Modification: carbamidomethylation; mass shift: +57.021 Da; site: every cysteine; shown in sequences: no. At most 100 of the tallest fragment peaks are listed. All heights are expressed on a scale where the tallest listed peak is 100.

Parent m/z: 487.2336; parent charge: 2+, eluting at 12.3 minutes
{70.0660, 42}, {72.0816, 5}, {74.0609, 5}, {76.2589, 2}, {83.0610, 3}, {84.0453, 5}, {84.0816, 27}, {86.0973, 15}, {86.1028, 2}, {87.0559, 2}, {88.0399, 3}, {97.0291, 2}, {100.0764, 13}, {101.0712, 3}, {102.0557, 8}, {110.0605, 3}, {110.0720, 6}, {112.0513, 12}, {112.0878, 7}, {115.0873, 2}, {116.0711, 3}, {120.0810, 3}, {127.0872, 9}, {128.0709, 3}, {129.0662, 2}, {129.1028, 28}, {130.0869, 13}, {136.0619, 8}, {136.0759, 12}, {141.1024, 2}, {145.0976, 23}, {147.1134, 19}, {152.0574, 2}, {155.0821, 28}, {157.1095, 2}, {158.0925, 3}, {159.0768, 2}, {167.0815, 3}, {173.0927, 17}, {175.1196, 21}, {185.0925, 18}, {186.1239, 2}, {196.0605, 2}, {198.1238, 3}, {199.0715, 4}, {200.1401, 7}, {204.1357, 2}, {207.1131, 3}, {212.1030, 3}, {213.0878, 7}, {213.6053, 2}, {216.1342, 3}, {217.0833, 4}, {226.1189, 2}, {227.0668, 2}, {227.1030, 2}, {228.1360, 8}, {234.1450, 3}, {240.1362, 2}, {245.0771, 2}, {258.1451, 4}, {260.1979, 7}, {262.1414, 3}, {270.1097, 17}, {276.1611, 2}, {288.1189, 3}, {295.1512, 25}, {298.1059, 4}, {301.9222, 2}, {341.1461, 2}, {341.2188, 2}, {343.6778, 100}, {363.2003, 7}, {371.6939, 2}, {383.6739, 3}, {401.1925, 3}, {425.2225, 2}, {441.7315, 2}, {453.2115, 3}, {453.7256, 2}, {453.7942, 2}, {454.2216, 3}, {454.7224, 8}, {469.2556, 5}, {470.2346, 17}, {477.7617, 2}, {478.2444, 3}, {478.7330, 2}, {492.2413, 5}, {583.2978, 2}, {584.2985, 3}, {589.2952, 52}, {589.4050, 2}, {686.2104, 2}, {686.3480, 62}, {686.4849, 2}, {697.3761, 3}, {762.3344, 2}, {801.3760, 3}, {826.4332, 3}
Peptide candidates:
1) ATDPPESTR, 0.99
Mods: none; Monoisotopic mass: 972.4512 Da; Error: +1.4 ppm; Matched intensity: 58%; Bonds covered: 6 of 8; Taxon: Homo sapiens; Residues the ladder does not order: A1-T2, S7-T8
Assigned peaks: 70.0660 (P immonium); 74.0609 (T immonium); 84.0453 (E-H2O immonium); 88.0399 (D immonium); 102.0557 (E immonium); 112.0878 (R-NH3 immonium); 145.0976 (a2+); 155.0821 (b2-H2O+); 157.1095 (y1-H2O+); 158.0925 (y1-NH3+); 173.0927 (b2+); 175.1196 (y1+); 185.0925 (int DP-CO); 199.0715 (int TD-H2O); 213.0878 (int DP); 217.0833 (int TD); 227.1030 (int PE); 270.1097 (b3-H2O+); 288.1189 (b3+); 295.1512 (y5++); 343.6778 (y6++); 363.2003 (y3+); 401.1925 (y7++); 492.2413 (y4+); 589.2952 (y5+); 686.3480 (y6+); 801.3760 (y7+)

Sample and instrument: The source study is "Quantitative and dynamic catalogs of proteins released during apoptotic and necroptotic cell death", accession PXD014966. The sample is from Homo sapiens. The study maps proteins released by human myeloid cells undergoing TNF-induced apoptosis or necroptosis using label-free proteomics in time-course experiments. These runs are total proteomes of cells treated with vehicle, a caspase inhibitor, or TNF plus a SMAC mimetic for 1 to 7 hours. Peptides were produced with trypsin as the protease. Fragmentation mode: HCD.